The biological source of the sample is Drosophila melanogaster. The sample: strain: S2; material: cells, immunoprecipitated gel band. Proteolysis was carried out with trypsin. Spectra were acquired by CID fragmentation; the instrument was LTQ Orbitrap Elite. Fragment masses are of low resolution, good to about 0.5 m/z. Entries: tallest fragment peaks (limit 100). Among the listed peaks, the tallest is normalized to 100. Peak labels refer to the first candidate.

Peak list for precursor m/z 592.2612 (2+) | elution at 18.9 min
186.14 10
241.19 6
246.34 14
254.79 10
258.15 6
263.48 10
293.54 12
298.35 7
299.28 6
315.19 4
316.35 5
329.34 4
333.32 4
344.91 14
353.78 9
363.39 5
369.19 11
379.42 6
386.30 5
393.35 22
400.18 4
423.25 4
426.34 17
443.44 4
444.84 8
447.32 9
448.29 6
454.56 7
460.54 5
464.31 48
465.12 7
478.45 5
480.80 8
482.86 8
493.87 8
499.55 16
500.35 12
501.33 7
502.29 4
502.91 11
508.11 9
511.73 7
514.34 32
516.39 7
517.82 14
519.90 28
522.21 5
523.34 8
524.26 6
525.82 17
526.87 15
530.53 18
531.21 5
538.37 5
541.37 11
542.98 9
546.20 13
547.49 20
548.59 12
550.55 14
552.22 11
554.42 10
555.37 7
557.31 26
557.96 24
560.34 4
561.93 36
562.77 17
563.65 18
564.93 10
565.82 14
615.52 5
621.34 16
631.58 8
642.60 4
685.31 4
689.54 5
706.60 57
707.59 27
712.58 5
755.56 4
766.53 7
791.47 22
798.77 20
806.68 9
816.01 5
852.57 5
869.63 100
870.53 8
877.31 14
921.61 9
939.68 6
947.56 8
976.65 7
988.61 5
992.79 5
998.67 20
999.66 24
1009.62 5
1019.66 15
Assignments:
246.34,y(2) +AR
393.35,y(3) +M(ox)
464.31,y(4) +A
706.60,y(6) +QN
869.63,y(7) +Y
998.67,y(8) +E
186.14,b(2) +GQ
315.19,b(3) +E
478.45,b(4) +Y
791.47,b(7) +QNA
1009.62,b(9) +M(ox)A
447.32,y(4)-NH3
689.54,y(6)-NH3
852.57,y(7)-NH3
298.35,b(3)-NH3
465.12,y(4)+i
707.59,y(6)+i
870.53,y(7)+i
What it could be:
* GQEYQNAM(ox)AR: firm, 99%
Modifications: oxidation on M8 | Intensity explained: 31% | Cleavages seen: 7 of 9 | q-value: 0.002 | Species: Drosophila melanogaster | Precursor neutral mass: 1182.508 Da